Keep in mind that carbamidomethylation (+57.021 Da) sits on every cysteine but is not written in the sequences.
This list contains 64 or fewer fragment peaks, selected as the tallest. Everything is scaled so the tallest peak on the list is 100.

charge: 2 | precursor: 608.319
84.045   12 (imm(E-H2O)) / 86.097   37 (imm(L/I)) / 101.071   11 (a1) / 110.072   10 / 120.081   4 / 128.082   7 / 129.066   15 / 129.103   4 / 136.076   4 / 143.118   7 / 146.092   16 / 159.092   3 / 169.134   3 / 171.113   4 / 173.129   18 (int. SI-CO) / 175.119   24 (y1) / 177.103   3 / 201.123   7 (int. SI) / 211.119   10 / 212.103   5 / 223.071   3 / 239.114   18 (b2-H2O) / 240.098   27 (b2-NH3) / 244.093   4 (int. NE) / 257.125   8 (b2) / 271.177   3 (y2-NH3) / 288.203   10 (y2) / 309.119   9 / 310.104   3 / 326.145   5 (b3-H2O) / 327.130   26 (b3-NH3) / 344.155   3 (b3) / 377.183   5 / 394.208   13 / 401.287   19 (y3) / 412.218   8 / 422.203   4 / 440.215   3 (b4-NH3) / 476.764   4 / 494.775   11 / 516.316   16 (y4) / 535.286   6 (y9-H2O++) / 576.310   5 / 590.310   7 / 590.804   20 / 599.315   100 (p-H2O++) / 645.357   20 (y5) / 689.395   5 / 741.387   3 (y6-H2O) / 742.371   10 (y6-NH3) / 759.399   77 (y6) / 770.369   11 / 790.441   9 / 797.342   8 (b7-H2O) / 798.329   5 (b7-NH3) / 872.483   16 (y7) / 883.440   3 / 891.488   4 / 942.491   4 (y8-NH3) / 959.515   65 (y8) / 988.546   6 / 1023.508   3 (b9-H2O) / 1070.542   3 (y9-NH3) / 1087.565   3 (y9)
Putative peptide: QQSINEDILR [secure]
Formula: C50H86N16O19 | Backbone bonds with an ion: 9 of 9 | Residues whose order the peaks leave open: none
Looks chimeric with: IDPTTLSGSVAR (2+), giving 576.310 y6 | 689.395 y7 | 790.441 y8 | 891.488 y9 | 988.546 y10

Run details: The sample is from Methylocystis hydrogenophila. Digestion of the proteins employed trypsin. Instrument of acquisition: Q Exactive.